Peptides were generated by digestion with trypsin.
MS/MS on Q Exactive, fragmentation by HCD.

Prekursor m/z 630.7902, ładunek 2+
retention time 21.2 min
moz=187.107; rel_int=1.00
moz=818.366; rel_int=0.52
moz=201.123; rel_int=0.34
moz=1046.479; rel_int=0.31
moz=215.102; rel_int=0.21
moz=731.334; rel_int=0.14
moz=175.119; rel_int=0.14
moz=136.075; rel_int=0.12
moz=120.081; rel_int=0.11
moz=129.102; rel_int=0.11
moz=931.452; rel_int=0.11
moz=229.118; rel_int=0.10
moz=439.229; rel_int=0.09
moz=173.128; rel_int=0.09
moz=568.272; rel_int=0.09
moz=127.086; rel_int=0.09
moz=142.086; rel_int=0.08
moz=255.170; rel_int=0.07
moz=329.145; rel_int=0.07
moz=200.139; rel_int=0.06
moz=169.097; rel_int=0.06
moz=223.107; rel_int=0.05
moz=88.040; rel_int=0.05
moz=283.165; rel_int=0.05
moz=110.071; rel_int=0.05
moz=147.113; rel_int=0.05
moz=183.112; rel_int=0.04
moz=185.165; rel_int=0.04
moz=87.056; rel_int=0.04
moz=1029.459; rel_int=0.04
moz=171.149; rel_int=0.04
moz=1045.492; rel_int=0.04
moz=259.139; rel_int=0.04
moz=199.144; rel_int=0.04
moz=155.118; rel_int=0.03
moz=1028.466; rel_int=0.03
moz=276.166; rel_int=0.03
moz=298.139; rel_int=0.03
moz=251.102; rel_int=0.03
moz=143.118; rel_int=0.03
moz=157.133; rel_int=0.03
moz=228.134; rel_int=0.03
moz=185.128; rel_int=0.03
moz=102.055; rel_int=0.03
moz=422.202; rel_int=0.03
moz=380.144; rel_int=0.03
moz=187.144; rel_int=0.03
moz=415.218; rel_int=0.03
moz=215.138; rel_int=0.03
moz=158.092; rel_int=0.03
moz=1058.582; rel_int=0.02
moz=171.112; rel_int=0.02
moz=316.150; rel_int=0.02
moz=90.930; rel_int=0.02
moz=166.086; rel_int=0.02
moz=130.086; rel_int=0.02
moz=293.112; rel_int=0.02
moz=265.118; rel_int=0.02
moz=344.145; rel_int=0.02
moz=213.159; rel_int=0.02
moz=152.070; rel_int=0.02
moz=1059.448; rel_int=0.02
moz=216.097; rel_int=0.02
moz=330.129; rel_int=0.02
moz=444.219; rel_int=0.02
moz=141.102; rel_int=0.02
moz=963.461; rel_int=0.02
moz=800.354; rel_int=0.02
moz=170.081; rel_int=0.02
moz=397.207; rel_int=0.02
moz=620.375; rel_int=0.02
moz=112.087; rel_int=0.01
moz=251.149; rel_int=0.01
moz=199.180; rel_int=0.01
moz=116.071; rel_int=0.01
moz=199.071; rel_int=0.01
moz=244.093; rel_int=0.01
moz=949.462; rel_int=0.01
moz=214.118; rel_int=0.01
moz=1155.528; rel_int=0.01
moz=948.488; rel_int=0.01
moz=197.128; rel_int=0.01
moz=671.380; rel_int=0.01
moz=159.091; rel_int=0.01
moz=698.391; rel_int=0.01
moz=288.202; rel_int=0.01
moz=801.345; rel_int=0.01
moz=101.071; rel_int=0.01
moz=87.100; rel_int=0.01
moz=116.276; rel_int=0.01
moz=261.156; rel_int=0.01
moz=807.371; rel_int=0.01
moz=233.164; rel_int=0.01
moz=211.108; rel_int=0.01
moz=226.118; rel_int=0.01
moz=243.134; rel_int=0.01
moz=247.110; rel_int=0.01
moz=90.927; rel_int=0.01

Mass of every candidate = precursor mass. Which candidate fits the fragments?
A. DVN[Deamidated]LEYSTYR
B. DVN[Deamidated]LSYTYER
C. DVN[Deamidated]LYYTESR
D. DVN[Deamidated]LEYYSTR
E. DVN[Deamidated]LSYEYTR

DVN[Deamidated]LSYEYTR, labeled E. b and y ions with a match: 7 for A, 8 for B, 6 for C, 7 for D and 10 for E.

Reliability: 0.99
Marked peaks:
88.04  a1
102.06  immonium E
112.09  immonium R-17
136.08  immonium Y
158.09  y1-17
173.13  internal-LS-28
175.12  y1
183.11  internal-LS-18
187.11  a2
201.12  internal-LS
215.10  b2
223.11  internal-SY-28
229.12  internal-N[Deamidated]L
247.11  internal-YT-18
251.10  internal-SY
259.14  y2-17
265.12  internal-YT
276.17  y2
293.11  internal-YE
298.14  internal-N[Deamidated]LS-18
316.15  internal-N[Deamidated]LS
330.13  b3
380.14  internal-SYE
415.22  internal-VN[Deamidated]LS
422.20  y3-17
439.23  y3
568.27  y4
731.33  y5
800.35  y6-18
801.35  y6-17
818.37  y6
931.45  y7
1028.47  y8-18
1029.46  y8-17
1046.48  y8